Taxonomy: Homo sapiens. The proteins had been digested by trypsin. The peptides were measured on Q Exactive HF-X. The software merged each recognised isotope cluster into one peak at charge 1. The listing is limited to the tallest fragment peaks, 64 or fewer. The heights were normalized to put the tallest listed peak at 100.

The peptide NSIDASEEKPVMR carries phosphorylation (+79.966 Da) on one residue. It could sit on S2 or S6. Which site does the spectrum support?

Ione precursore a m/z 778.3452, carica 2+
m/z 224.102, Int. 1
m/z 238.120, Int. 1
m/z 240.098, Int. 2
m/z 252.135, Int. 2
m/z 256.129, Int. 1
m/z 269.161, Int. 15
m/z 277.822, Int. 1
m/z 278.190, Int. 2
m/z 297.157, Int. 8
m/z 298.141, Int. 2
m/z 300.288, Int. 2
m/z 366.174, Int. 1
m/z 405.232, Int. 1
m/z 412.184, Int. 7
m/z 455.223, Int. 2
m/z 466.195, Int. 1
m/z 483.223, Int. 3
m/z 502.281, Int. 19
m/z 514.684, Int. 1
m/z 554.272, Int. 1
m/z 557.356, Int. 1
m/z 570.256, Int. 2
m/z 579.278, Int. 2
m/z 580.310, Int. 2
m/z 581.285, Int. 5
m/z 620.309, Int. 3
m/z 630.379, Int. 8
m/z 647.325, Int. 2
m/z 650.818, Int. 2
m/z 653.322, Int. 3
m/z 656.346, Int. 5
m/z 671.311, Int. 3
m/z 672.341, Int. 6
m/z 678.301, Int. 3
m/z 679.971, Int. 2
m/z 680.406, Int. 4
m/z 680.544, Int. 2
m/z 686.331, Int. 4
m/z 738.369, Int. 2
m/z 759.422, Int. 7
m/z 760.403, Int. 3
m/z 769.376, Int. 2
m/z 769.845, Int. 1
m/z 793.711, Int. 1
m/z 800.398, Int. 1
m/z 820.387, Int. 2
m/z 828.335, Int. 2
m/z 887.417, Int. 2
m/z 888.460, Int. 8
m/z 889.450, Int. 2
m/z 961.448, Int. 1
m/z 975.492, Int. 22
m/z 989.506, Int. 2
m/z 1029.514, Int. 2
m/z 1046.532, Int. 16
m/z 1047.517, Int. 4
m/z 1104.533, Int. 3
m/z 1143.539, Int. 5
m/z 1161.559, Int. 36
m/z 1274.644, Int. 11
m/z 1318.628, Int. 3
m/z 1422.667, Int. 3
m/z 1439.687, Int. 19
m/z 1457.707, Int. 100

It is S2, and not S6, that fits y8 at 975.492, y9 at 1046.532 and y10 at 1161.559. The modification is placed on S2, which gives NS(ph)IDASEEKPVMR.

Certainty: very strong
Assignments:
b3-H3PO4: 297.157
y3: 405.232
b4-H3PO4: 412.184
b5-H3PO4: 483.223
y4: 502.281
b6-H3PO4: 570.256
y10++: 581.285
y5: 630.379
y12-H3PO4++: 672.341
y6: 759.422
parent-NH3++: 769.845
b8-H3PO4: 828.335
y7: 888.460
y8: 975.492
y9-NH3: 1029.514
y9: 1046.532
y10-H2O: 1143.539
y10: 1161.559
y11: 1274.644